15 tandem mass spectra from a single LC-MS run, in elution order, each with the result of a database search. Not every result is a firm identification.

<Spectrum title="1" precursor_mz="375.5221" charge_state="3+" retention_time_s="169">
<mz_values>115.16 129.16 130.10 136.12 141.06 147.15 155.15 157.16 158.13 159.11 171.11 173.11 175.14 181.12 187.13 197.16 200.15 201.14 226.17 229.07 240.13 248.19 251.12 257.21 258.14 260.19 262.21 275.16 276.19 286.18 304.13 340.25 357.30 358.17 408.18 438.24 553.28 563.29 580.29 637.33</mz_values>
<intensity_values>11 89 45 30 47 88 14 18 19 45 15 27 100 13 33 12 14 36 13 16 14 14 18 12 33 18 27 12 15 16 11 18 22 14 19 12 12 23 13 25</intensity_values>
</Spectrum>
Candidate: AKTEAADYQK
Confidence: fairly high, 90%
Next best: -
Peak assignments:
- y1-H2O+, 129.16
- imm(Y), 136.12
- y1+, 147.15
- b2+, 200.15
- b5++, 251.12
- y2-H2O+, 257.21
- y2+, 275.16
- y3+, 438.24
- y4+, 553.28

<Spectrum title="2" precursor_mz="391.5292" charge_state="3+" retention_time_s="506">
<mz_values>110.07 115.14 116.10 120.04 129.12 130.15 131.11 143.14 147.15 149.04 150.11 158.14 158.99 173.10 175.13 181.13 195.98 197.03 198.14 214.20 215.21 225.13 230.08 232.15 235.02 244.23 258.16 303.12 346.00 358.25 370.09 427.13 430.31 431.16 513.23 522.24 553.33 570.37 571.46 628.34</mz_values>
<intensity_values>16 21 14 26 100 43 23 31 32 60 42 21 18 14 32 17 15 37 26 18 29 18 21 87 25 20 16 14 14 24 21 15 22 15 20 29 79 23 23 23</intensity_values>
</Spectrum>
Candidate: ERVPSM(+15.99)FYK
Confidence: low, 40%
Next best: DGM(+15.99)LHIENVK isolated at M+1 (very low, 10%)
The evidence is split between these peptides.
Peak assignments (best match):
- imm(F), 120.04
- y1-H2O+, 129.12
- y1+, 147.15
- a2+, 258.16
- y4++, 303.12
- y8++, 522.24

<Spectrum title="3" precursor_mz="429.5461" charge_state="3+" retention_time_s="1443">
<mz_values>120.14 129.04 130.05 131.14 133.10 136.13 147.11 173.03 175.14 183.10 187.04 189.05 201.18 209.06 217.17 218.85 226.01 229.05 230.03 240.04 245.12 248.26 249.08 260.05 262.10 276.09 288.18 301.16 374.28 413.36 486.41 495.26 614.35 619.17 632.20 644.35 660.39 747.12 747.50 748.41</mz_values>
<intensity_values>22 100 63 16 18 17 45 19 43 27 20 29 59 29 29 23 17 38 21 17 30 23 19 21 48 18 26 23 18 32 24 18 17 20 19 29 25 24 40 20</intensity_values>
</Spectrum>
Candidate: EQGTAAPSADALR
Confidence: very low, 30%
Next best: -
Peak assignments:
- y1+, 175.14
- b2-H2O+, 240.04
- y2+, 288.18
- y6+, 632.20

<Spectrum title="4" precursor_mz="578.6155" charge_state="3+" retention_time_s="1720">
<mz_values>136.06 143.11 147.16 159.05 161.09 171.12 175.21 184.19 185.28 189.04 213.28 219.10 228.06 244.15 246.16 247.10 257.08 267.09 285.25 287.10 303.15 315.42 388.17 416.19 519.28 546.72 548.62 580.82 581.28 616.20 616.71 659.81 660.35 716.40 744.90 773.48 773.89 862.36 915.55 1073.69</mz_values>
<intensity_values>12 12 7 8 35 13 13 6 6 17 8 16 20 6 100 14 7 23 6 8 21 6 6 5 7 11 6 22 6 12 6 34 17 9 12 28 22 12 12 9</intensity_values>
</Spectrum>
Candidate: TSGGLSAPSSSSTRPDAR
Confidence: fairly high, 90%
Next best: -
Peak assignments:
- a2+, 161.09
- b2-H2O+, 171.12
- y1+, 175.21
- b2+, 189.04
- b3-H2O+ or y2-H2O+, 228.06
- y2+ or b3+, 246.16
- b4-H2O+, 285.25
- b4+, 303.15
- b5+, 416.19
- y11++, 580.82
- y12++, 616.20
- y13++, 659.81
- y14++, 716.40
- y15++ or b16++, 744.90
- y16++, 773.48

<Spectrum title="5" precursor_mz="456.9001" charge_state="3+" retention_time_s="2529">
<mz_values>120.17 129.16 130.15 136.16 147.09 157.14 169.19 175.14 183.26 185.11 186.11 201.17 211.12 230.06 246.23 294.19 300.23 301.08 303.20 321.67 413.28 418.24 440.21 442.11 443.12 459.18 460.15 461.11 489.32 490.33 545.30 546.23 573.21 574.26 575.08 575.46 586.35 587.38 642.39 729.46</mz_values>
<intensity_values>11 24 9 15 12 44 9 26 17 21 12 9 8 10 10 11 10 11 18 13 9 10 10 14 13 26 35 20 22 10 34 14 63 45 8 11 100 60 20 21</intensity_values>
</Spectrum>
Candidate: M(+15.99)AAVPTAASPSPPR
Confidence: low, 40%
Next best: -
Peak assignments:
- a1+, 120.17
- y1-H2O+, 157.14
- y1+, 175.14
- b2-H2O+, 201.17
- b8+, 729.46

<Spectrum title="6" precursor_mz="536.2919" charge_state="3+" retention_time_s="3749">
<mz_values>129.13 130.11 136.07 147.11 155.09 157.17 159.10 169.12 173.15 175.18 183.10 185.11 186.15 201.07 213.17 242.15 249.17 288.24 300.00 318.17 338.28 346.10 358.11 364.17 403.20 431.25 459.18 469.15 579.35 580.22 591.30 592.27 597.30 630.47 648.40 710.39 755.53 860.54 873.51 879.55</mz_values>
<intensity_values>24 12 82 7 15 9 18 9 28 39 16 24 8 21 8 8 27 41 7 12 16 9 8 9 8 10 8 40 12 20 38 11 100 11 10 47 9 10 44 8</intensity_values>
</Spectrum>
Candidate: unknown

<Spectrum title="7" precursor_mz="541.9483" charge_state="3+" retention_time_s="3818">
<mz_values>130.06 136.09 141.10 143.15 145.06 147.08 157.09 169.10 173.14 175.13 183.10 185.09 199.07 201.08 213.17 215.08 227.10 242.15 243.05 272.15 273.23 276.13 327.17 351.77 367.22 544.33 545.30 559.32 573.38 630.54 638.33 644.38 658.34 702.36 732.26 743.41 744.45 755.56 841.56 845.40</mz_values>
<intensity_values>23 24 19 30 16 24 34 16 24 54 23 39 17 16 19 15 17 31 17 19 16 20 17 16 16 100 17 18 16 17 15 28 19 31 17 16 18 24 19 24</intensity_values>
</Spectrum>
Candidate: LSAERVQQRAM(+15.99)YR
Confidence: medium, 65%
Next best: -
Peak assignments:
- imm(Y), 136.09
- y1-H2O+, 157.09
- a2+, 173.14
- y1+, 175.13
- b2-H2O+, 183.10
- b2+, 201.08
- b3+, 272.15
- b6-H2O+, 638.33

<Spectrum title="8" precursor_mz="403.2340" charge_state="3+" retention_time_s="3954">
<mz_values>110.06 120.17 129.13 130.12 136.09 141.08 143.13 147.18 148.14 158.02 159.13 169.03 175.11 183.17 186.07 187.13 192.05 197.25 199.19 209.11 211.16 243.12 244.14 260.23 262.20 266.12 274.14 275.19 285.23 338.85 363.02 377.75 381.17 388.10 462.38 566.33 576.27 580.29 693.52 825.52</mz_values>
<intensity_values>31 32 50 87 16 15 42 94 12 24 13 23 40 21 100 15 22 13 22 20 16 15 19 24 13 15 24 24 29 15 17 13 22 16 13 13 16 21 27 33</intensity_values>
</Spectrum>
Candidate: unknown

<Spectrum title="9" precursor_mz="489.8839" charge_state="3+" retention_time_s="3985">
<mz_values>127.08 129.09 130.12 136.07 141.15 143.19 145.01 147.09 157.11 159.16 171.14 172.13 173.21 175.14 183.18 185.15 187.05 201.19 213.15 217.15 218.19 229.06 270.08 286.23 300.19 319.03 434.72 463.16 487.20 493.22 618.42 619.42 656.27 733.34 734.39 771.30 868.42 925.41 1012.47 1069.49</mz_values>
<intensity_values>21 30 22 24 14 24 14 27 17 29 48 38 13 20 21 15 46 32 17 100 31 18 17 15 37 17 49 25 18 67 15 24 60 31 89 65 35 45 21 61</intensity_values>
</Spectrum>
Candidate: no confident match

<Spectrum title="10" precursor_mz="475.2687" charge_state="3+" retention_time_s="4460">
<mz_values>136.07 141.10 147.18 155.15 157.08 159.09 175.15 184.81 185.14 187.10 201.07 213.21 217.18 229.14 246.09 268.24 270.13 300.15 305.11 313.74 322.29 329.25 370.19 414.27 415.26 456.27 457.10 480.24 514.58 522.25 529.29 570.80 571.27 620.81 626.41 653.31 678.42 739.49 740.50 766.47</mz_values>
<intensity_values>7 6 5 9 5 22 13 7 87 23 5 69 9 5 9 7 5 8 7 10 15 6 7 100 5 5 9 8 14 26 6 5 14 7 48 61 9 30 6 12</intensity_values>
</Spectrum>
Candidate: LAAEGAAGIVGGGRPK
Confidence: low, 50%
Next best: -
Peak assignments:
- y1+, 147.18
- a2+, 157.08
- b2+, 185.14
- y4++, 229.14
- y14+++ or a5+, 414.27
- y4+, 457.10
- y6+, 571.27
- y7-NH3+, 653.31
- y8-NH3+, 766.47

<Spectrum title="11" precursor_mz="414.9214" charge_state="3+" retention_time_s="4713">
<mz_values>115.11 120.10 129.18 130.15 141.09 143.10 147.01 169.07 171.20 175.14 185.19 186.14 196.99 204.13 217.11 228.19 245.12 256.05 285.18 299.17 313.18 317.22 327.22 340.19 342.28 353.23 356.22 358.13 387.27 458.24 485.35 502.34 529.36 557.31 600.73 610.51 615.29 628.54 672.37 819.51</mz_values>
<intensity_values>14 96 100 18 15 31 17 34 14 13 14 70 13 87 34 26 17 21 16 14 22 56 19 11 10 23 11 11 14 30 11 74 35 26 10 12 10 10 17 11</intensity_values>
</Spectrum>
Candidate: VKVPFGIGQIGK
Confidence: high, 99%
Next best: -
Peak assignments:
- imm(F), 120.10
- y1-H2O+, 129.18
- y1+, 147.01
- y2-H2O+, 186.14
- y2+, 204.13
- b2+, 228.19
- y3-H2O+ or a3+, 299.17
- y3+, 317.22
- b3+, 327.22
- y5+, 502.34
- y6+, 615.29
- y7+, 672.37
- y8+, 819.51

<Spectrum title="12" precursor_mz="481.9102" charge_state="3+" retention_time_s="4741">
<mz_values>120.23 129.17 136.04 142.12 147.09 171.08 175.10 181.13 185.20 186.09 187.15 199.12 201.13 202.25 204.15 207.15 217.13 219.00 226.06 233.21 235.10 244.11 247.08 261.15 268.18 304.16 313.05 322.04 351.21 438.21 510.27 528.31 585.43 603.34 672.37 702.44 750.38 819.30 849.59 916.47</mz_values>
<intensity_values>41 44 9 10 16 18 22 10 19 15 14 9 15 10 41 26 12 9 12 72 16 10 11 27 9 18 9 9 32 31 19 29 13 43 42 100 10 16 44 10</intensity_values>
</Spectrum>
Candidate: NSKPTPFSFSFGK
Confidence: high, 99%
Next best: -
Peak assignments:
- imm(F), 120.23
- y1-H2O+, 129.17
- y1+, 147.09
- y2+, 204.15
- b6-H2O++, 304.16
- y3+, 351.21
- y4+, 438.21
- b5-H2O+, 510.27
- b5+, 528.31
- y5+, 585.43
- y6+, 672.37
- y7+, 819.30
- y8+, 916.47

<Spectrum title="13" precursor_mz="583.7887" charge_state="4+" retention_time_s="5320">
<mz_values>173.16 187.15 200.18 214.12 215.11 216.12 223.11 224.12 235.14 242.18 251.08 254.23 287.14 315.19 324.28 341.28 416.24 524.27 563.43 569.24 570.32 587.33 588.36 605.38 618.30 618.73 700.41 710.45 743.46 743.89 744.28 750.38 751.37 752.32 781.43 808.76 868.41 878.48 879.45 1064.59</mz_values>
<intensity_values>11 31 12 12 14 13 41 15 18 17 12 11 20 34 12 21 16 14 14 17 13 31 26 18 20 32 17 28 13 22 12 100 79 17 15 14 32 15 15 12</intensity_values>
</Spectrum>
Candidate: no confident match

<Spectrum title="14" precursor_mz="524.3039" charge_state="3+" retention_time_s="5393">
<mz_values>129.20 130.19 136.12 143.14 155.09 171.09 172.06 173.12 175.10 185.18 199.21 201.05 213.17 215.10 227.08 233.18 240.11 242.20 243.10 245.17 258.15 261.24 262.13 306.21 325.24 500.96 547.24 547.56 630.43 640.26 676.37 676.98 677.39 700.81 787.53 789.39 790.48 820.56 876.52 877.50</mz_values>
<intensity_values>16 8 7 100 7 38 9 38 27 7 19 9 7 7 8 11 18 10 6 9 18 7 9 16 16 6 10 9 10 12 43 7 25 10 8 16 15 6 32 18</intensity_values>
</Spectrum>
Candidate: GLALSEKELALLADK
Confidence: low, 55%
Next best: -
Peak assignments:
- y1-H2O+, 129.20
- a2+, 143.14
- b2+, 171.09
- b3+, 242.20
- y2-NH3+, 245.17
- y2+, 262.13
- y9++, 500.96
- y6+, 630.43
- y13++, 700.81

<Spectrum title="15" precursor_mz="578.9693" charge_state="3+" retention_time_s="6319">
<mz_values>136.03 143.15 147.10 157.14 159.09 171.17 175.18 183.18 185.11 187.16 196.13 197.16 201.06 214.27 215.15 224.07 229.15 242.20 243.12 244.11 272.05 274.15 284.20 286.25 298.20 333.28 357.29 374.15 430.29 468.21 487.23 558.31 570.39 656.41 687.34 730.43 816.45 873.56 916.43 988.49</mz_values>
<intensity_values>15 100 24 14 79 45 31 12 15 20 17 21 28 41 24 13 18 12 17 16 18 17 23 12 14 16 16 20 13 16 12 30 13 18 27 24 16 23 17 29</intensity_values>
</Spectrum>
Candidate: none found

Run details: Species of origin: Prymnesium parvum. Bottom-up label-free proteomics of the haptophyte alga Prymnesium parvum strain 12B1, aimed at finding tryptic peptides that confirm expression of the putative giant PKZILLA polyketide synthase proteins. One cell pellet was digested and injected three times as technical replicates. Digestion: trypsin. Note that the data were acquired on Orbitrap Fusion with HCD fragmentation. Fragment tolerance: 0.5 m/z.